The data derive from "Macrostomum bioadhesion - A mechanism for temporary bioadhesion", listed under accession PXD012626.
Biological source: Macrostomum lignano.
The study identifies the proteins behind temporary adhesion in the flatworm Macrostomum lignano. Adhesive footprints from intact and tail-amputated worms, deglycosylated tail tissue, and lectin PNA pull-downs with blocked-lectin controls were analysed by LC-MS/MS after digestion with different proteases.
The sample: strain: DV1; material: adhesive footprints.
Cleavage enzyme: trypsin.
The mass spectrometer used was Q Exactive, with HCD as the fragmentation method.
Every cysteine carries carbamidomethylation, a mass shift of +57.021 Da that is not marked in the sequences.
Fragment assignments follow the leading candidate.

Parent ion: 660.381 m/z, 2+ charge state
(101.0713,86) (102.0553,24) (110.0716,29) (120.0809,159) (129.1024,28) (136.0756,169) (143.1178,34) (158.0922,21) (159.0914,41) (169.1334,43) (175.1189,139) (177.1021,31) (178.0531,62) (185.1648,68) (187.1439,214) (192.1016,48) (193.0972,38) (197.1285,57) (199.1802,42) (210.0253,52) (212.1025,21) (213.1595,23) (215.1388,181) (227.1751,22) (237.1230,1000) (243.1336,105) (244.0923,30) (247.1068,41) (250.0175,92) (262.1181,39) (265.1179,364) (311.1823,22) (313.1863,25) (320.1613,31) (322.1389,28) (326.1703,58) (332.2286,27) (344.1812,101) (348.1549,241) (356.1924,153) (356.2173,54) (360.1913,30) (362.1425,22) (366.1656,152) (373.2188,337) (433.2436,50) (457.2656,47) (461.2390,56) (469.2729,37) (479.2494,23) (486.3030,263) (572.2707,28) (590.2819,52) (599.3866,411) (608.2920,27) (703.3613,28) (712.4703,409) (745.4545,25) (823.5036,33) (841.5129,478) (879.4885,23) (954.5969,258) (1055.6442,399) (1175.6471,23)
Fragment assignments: [(175.1189, "y1 +R"), (373.2188, "y3 +PT"), (486.3030, "y4 +L"), (599.3866, "y5 +I"), (712.4703, "y6 +I"), (841.5129, "y7 +E"), (954.5969, "y8 +L"), (1055.6442, "y9 +T"), (265.1179, "b2 +TY"), (366.1656, "b3 +T"), (479.2494, "b4 +L"), (608.2920, "b5 +E"), (158.0922, "y1-NH3"), (356.1924, "y3-NH3"), (469.2729, "y4-NH3"), (823.5036, "y7-H2O"), (247.1068, "b2-H2O"), (348.1549, "b3-H2O"), (461.2390, "b4-H2O"), (590.2819, "b5-H2O"), (703.3613, "b6-H2O"), (237.1230, "a2"), (187.1439, "int. TL-CO"), (197.1285, "int. TL-H2O"), (199.1802, "int. II-CO"), (215.1388, "int. TL"), (227.1751, "int. II"), (243.1336, "int. LE"), (326.1703, "int. TLE-H2O"), (344.1812, "int. TLE"), (356.2173, "int. LEI"), (457.2656, "int. TLEI"), (102.0553, "imm(E)"), (136.0756, "imm(Y)")]
Candidate peptides:
- TYTLEIILPTR | 0.99
Modified residues: none; Intensity explained: 83%; Backbone bonds with an ion: 8 of 10